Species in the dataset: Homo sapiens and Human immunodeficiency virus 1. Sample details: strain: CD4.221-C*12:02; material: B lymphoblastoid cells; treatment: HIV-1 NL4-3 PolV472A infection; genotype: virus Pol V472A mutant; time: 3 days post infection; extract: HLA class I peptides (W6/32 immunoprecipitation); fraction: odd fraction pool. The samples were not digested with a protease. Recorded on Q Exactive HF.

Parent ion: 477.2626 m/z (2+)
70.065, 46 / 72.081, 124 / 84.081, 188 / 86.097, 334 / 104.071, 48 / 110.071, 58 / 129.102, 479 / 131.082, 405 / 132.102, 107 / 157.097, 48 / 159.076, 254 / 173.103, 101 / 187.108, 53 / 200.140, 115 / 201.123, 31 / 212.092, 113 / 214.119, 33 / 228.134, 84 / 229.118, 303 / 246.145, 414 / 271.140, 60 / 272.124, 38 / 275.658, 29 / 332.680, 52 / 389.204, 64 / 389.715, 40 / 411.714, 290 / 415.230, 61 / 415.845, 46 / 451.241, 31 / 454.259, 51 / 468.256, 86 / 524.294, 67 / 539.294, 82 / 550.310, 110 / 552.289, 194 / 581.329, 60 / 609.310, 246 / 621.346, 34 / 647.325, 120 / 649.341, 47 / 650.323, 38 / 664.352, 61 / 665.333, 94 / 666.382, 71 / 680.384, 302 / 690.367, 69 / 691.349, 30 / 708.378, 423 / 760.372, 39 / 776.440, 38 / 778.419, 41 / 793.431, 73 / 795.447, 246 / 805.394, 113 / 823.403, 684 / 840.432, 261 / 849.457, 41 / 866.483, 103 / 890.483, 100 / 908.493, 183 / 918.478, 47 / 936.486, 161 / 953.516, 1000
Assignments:
132.102 → y1 +L
246.145 → y2 +N
539.294 → y5 +HGV
795.447 → y7 +KQ
866.483 → y8 +A
159.076 → b2 +SA
415.230 → b4 +KQ
552.289 → b5 +H
609.310 → b6 +G
708.378 → b7 +V
411.714 → b8++ +N
228.134 → y2-H2O
229.118 → y2-NH3
650.323 → y6-NH3
778.419 → y7-NH3
389.715 → y7-NH3++
849.457 → y8-NH3
690.367 → b7-H2O
691.349 → b7-NH3
805.394 → b8-NH3
131.082 → a2
524.294 → a5
680.384 → a7
468.256 → p-H2O++
953.516 → p
129.102 → GV-CO internal
157.097 → GV internal
200.140 → AK internal
214.119 → VN internal
271.140 → GVN internal
451.241 → KQHG internal
72.081 → immonium V
84.081 → immonium K-NH3
86.097 → immonium L/I
110.071 → immonium H
Call: SAKQHGVNL
Assignment confidence: high, 99%
Mods: none
Theoretical neutral mass: 952.5090 Da
Precursor mass error: +1.7 ppm
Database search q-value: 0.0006
Protein: Ubiquitin-associated protein 2 (UBAP2, Q5T6F2)
Residues: 937-945
Observed mass: 952.511 Da